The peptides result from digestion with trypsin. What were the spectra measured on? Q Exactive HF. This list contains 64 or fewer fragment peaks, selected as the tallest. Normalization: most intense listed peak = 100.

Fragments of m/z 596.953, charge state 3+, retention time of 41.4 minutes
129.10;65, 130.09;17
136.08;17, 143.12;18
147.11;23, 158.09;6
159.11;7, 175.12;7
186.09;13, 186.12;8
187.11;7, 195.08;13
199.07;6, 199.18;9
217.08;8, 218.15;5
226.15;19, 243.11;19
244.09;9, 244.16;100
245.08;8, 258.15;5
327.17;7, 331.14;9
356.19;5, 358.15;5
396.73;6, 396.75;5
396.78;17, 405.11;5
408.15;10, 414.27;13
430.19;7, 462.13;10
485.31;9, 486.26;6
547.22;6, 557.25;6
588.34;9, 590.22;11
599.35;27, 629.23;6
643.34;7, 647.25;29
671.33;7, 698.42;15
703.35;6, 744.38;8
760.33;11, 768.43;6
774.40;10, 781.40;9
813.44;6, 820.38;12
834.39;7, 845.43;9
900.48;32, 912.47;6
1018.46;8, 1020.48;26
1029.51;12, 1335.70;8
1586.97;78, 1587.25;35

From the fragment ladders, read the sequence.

The 3+ precursor at m/z 596.953 corresponds to a neutral mass of 1787.837 Da.

Stepping through the y ions from the C-terminus, beginning from water plus a proton (19.018):
y1 147.11: +128.09 = K
y2 244.16: +97.05 = P
y4 414.27: +170.11 = a gap that could be A + V, or G + L/I
y5 485.31: +71.04 = A
y6 599.35: +114.04 = N
y7 698.42: +99.07 = V
y8 813.44: +115.02 = D
y9 900.48: +87.04 = S
y10 1029.51: +129.03 = E
Gap from the last y ion to MH+: 759.33 = an unresolved gap

For the b series, read from the N-terminus and start from a proton (1.007):
b2 186.12: +185.11 = a gap that could be G + K
b4 430.19: +244.07 = a gap that could be D + E, or M(+15.99) + P
b5 590.22: +160.03 = C(+57.02)
b6 647.25: +57.03 = G
b7 760.33: +113.08 = L/I

That gives <gap 185.11><gap 244.07>C(+57.02)GLESDVNA<gap 170.11>PK; these steps do not settle the rest. L is written for L/I.

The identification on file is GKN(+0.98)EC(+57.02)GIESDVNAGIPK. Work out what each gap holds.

- GK: calculated 185.116, observed 185.11
- N(+0.98)E: calculated 244.070, observed 244.07
- GI: calculated 170.106, observed 170.11
Whole peptide: calculated 1787.836 Da, measured 1787.837.

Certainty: 0.95
Assigned peaks: 129.10 [y1-H2O], 130.09 [y1-NH3], 147.11 [y1], 186.12 [b2], 226.15 [y2-H2O], 243.11 [int(NAG)], 244.16 [y2], 331.14 [int(C(+57.02)GI)], 356.19 [int(NAGI)], 405.11 [int(N(+0.98)EC(+57.02))], 414.27 [y4], 430.19 [b4], 462.13 [int(N(+0.98)EC(+57.02)G)], 485.31 [y5], 590.22 [b5], 599.35 [y6], 629.23 [b6-H2O], 647.25 [b6], 698.42 [y7], 760.33 [b7], 813.44 [y8], 900.48 [y9], 1029.51 [y10]